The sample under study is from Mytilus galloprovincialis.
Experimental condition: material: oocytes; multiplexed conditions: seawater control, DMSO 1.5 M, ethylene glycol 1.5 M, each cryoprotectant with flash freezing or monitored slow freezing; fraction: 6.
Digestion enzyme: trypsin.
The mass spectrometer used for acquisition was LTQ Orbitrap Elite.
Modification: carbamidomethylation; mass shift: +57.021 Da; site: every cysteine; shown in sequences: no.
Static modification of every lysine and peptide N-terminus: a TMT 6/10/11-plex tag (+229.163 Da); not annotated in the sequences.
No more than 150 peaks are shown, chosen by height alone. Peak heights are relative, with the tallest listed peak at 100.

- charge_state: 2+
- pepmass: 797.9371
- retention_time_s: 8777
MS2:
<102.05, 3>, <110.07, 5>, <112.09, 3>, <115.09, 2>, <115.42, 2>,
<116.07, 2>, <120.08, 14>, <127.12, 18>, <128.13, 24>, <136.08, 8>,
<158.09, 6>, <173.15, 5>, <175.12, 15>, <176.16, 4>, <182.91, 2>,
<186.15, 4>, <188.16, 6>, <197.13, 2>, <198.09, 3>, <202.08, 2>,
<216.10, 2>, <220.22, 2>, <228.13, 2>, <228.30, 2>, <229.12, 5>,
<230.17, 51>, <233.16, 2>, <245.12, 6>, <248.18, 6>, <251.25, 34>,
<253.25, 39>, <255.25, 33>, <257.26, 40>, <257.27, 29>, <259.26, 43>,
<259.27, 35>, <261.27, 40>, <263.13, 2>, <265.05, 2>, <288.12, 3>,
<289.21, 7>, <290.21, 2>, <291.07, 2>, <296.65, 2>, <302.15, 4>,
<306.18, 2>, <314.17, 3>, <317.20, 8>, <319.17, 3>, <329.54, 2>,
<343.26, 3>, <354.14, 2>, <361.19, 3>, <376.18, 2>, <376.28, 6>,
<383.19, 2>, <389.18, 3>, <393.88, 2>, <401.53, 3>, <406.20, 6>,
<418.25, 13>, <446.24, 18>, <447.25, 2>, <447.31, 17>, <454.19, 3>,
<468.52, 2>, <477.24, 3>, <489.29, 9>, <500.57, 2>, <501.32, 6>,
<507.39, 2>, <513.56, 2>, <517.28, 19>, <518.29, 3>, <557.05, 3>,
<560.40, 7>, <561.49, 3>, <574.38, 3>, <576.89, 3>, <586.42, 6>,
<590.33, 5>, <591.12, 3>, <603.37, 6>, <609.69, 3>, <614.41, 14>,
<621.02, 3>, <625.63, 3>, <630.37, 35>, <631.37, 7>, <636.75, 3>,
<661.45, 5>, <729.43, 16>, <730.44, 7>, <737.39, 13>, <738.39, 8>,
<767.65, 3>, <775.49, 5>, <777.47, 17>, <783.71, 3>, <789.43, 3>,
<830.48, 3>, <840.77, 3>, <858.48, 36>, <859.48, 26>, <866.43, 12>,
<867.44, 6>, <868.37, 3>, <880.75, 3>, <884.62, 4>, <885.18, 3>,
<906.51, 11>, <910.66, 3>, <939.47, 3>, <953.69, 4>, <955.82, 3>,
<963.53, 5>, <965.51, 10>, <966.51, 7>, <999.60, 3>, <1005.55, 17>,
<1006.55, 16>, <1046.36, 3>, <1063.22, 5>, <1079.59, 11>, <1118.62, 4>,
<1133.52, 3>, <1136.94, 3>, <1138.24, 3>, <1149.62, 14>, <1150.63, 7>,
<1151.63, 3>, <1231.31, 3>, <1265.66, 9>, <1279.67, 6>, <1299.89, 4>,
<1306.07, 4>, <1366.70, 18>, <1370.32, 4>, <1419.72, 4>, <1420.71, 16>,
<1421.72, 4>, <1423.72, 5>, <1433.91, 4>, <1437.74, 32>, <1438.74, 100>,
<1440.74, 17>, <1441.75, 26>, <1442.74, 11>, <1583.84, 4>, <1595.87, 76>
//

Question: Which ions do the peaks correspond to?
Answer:
| m/z | ion |
|---|---|
| 102.05 | imm(E) |
| 112.09 | imm(R-NH3) |
| 120.08 | imm(F) |
| 127.12 | reporter |
| 128.13 | reporter |
| 158.09 | y1-NH3 |
| 175.12 | y1 |
| 198.09 | int. ASG-H2O |
| 216.10 | int. ASG |
| 230.17 | tag ion |
| 245.12 | y2-NH3 |
| 289.21 | a1 |
| 290.21 | a1 13C |
| 302.15 | y3-NH3 |
| 314.17 | int. EAL |
| 317.20 | b1 |
| 319.17 | y3 |
| 376.18 | int. VEF |
| 389.18 | y4-NH3 |
| 406.20 | y4 |
| 418.25 | a2 |
| 446.24 | b2 |
| 447.25 | b2 13C |
| 477.24 | y5 |
| 489.29 | a3 |
| 517.28 | b3 |
| 518.29 | b3 13C |
| 590.33 | y6 |
| 630.37 | b4 |
| 631.37 | b4 13C |
| 729.43 | b5 |
| 730.44 | b5 13C |
| 737.39 | y7 |
| 738.39 | y7 13C |
| 789.43 | prec-NH3^2 |
| 858.48 | b6 |
| 859.48 | b6 13C |
| 866.43 | y8 |
| 867.44 | y8 13C |
| 965.51 | y9 |
| 966.51 | y9 13C |
| 1005.55 | b7 |
| 1006.55 | b7 13C |
| 1118.62 | b8 |
| 1149.62 | y11 |
| 1150.63 | y11 13C |
| 1151.63 | y11 13C2 |

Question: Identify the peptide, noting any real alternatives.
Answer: SEALVEFIASGSR
How sure: 99%
Probable co-eluting peptide: IGTIYEGTSNIQLNTIAK/3 at m/z 798.79, with y1 376.28, y2 447.31, b3 501.32, y3 560.40, b4 614.41, y4 661.45, y5 775.49, b5 777.47, b6 906.51, b7 963.53, b10 1265.66